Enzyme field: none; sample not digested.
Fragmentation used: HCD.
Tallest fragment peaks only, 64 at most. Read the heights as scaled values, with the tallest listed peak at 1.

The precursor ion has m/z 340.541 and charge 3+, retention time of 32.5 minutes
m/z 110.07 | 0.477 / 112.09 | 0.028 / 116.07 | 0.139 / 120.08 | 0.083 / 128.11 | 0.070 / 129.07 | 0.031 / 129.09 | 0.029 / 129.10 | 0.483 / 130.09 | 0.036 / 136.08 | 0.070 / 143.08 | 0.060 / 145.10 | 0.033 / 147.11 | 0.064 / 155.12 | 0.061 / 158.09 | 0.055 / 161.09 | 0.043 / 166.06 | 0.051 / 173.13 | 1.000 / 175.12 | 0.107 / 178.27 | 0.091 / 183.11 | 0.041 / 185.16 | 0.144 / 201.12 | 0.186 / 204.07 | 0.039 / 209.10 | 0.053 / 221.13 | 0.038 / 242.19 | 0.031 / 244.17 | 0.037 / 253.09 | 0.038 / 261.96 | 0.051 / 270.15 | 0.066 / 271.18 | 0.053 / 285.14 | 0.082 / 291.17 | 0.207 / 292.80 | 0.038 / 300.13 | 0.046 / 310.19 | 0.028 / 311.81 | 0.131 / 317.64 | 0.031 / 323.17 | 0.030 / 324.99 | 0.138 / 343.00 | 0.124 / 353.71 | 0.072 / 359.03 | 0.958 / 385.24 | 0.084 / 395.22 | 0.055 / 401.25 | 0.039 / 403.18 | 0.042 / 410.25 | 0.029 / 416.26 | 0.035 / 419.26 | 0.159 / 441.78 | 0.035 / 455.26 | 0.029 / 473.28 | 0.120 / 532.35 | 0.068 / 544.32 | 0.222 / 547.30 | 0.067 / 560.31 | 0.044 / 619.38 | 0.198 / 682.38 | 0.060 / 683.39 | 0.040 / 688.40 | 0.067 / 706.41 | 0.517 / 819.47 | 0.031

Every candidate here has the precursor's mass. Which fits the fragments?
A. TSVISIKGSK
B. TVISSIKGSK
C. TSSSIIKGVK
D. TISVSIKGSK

Result: B, TVISSIKGSK. Matching the b and y ions to the spectrum gives 6 for A, 10 for B, 1 for C and 6 for D.

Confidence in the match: 99%
Annotated peaks:
ion	m/z
y1-H2O	129.10
y1-NH3	130.09
y1	147.11
a2	173.13
b2-H2O	183.11
b2	201.12
y3	291.17
y6^2	310.19
y7^2	353.71
y4-H2O	401.25
y8^2	410.25
y4	419.26
y5	532.35
y6	619.38
y7-H2O	688.40
y7	706.41